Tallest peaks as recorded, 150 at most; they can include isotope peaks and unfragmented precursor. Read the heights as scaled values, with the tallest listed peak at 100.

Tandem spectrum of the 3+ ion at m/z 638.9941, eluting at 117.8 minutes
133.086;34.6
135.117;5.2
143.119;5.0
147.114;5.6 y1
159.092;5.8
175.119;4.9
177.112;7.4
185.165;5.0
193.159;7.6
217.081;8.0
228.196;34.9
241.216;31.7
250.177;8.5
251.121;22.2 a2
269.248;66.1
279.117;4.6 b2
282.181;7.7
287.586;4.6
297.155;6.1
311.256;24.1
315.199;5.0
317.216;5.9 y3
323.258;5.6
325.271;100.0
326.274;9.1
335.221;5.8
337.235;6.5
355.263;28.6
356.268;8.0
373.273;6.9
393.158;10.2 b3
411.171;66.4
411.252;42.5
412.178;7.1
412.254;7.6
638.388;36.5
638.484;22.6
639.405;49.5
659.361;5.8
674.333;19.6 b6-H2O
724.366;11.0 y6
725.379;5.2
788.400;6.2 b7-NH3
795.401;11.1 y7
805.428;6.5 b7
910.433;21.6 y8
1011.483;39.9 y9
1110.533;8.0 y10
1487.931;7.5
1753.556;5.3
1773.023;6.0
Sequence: MFNLSVLVTDAFMEAVK (firm)
Modifications: none
Intensity explained: 20%
Taxon: Paracoccus denitrificans

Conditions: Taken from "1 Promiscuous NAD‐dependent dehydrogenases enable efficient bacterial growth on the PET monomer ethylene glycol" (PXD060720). The material is from Paracoccus denitrificans SD1. Sample details: material: cells. Enzyme: trypsin. Acquisition: HCD on Orbitrap Exploris 480.